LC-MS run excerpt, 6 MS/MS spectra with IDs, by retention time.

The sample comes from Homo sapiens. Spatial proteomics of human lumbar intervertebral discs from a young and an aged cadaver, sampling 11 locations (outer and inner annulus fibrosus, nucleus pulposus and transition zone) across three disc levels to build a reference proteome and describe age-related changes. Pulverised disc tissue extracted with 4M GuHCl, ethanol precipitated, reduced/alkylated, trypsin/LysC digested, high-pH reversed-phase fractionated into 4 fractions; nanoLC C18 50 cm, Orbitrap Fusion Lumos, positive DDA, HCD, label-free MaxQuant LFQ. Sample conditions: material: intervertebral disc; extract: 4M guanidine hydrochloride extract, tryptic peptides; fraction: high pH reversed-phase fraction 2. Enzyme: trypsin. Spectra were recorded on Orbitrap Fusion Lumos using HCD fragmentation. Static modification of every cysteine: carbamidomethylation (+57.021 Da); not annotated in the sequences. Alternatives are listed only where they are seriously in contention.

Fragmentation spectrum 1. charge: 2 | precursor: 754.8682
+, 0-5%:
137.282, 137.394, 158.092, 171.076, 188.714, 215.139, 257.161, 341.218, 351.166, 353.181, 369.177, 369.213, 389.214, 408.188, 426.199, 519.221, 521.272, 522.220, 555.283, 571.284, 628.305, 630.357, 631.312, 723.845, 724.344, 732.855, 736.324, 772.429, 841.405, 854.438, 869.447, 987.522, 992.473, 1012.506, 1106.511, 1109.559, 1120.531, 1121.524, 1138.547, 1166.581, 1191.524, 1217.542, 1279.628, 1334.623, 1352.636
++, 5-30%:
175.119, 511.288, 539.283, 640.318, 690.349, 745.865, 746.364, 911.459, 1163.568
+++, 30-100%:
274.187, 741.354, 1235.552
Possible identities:
#1 ELQETNAALQDVR and a sodium ion in place of a proton (+21.982 Da), position not fixed by the fragments (0.90)
Taxon: Homo sapiens
Matched peaks: y(2) = 274.19, b(11) = 1235.55, precursor-NH3++ = 746.36, precursor-H2O++ = 745.87, y(1) = 175.12, y(12)++ = 690.35, b(11)-H2O = 1217.54, b(12) = 1334.62, b(4) = 522.22, y(2)-NH3 = 257.16, y(9) = 987.52, y(3) = 389.21, y(10)-NH3 = 1121.52, a(2) = 215.14, b(9) = 992.47, b(10) = 1120.53, b(3)-H2O = 353.18, y(5) = 630.36, y(7) = 772.43, y(10) = 1138.55, y(1)-NH3 = 158.09, y(8)-NH3 = 869.45

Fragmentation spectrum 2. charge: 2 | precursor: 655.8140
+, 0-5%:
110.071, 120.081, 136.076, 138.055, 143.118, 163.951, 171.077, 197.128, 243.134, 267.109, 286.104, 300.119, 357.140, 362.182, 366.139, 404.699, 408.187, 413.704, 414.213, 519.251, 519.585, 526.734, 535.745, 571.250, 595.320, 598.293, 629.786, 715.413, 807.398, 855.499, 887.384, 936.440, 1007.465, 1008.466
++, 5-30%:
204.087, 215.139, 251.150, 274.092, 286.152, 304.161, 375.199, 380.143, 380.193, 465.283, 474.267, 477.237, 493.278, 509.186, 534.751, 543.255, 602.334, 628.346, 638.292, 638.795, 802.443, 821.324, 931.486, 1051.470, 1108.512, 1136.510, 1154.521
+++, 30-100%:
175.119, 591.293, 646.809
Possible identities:
#1 ELDESLQVAER, carrying a sodium ion in place of a proton (+21.982 Da) at an undetermined site (0.90)
Taxon: Homo sapiens
Matched peaks: precursor-H2O++ = 646.81, y(1) = 175.12, y(10)++ = 591.29, b(10) = 1136.51, b(3) = 380.14, y(8) = 931.49, y(3) = 375.20, y(7) = 802.44, a(2) = 215.14, y(4) = 474.27, y(9)++ = 534.75, y(2) = 304.16, b(4) = 509.19, a(10) = 1108.51, y(9)-NH3 = 1051.47, y(2)-H2O = 286.15, y(6) = 715.41, b(9) M+1 = 1008.47, b(9) = 1007.47, b(2) = 243.13

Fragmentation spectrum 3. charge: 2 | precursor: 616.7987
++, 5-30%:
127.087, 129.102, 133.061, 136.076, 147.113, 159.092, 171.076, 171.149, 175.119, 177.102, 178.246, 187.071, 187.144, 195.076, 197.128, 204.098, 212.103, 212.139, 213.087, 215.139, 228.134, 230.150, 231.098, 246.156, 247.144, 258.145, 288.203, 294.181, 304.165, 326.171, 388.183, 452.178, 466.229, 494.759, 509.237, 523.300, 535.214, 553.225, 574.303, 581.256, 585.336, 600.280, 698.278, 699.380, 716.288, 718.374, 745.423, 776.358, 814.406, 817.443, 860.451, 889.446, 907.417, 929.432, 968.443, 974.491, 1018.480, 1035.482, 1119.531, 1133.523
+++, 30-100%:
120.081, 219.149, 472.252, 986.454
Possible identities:
#1 VFGN(+0.98)N(+0.98)NIPEAR (0.98)
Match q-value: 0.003
Taxon: Homo sapiens
Matched peaks: y(9) = 986.45, a(2) = 219.15, y(4) = 472.25, immonium F = 120.08, y(6) = 699.38, y(7) = 814.41, y(8) = 929.43, y(1) = 175.12, b(2) = 247.14, y(2) = 246.16, y(5) = 585.34, y(10) = 1133.52, b(3) = 304.17, y(9)-H2O = 968.44, int(NI) = 228.13

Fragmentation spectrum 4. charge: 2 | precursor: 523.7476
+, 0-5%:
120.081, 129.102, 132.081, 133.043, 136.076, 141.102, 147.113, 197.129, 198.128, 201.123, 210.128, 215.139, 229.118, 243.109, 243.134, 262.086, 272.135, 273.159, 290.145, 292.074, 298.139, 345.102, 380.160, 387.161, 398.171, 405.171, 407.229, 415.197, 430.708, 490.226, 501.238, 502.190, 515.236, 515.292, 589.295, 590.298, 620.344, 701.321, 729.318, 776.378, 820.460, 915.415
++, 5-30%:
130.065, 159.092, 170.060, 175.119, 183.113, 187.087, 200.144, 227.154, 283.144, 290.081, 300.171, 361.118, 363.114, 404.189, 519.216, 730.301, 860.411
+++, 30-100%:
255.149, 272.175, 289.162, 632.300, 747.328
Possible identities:
#1 WIN(+0.98)LDN(+0.98)NR (0.90)
#2 WIN(+0.98)LDNN(+0.98)R (0.10)
The peaks do not settle the modification site.
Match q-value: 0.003
Taxon: Homo sapiens
Matched peaks (top candidate): y(6) = 747.33, a(2) = 272.18, y(2) = 289.16, y(5) = 632.30, immonium W = 159.09, y(3) = 404.19, y(4) = 519.22, y(7) = 860.41, y(6)-NH3 = 730.30, b(2) = 300.17, y(1) = 175.12, precursor-NH3++ = 515.24, y(6)-H2O = 729.32, int(IN(+0.98)-CO) = 201.12, b(3)-NH3 = 398.17, y(2)-NH3 = 272.14, y(4)-NH3 = 502.19, int(IN(+0.98)) = 229.12, b(3) = 415.20, y(3)-NH3 = 387.16, y(7)++ = 430.71, int(DN(+0.98)N) = 345.10

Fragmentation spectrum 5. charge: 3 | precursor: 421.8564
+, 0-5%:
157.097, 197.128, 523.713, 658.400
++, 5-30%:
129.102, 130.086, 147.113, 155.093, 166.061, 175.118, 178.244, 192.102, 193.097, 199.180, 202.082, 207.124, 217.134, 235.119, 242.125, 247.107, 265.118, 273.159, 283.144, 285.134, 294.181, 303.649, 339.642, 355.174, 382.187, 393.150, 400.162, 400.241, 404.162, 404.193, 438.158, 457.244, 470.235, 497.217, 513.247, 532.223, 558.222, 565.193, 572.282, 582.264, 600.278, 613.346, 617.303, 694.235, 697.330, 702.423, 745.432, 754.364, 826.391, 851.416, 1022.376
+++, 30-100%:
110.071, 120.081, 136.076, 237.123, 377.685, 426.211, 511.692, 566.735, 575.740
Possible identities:
#1 ISNIPDEYFK with a calcium ion in place of two protons (+37.947 Da) (unlocalised) (0.90)
Taxon: Homo sapiens
Matched peaks: y(9)++ = 575.74, immonium Y = 136.08, immonium F = 120.08, y(9)-H2O++ = 566.74, y(1)-H2O = 129.10, y(1) = 147.11, y(2) = 294.18, y(1)-NH3 = 130.09, y(4)-NH3++ = 285.13, y(8)++ = 532.22, y(3) = 457.24, y(8)-NH3++ = 523.71

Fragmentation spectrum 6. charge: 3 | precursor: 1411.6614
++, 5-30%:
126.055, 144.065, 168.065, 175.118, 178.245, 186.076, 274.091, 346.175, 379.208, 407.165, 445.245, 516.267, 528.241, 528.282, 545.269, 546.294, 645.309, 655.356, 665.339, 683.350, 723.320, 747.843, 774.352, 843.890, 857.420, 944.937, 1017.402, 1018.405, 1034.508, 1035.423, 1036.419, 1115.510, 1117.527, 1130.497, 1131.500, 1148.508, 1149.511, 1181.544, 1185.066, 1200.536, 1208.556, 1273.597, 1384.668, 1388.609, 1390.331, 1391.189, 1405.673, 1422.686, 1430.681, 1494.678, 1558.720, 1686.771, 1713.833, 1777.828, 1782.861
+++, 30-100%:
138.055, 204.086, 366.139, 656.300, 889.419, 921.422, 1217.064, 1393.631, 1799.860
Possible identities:
#1 TPFVTHPGYDTGN(+0.98)GIQLPGTSGQQPSVGQQM(+15.99)IFEEHGFR selected as M+1 (0.90)
Taxon: Homo sapiens
Matched peaks: y(22)++ = 1217.06, y(15)++ = 889.42, y(7) = 921.42, b(17) = 1799.86, y(4) = 516.27, y(3) = 379.21, b(6)-H2O = 665.34, y(22)-CH4SO++ = 1185.07, b(13) = 1388.61, y(5) = 645.31, y(15)-CH4SO++ = 857.42, y(12) = 1494.68, y(15) = 1777.83, a(6) = 655.36, y(6) = 774.35, b(6) = 683.35, y(12)-CH4SO = 1430.68, b(16)++ = 843.89, y(15)-CH4SO = 1713.83, y(16)-NH3++ = 944.94, y(8) = 1034.51, y(1) = 175.12, b(10) = 1115.51, b(3) = 346.18, int(PGTSGQ) = 528.24, b(4) = 445.25, b(16) = 1686.77, y(22)-NH3++ = 1208.56, y(26)++ = 1422.69, y(12)++ = 747.84, b(15) = 1558.72, y(9) = 1181.54, b(5) = 546.29, b(5)-H2O = 528.28, b(14)++ = 723.32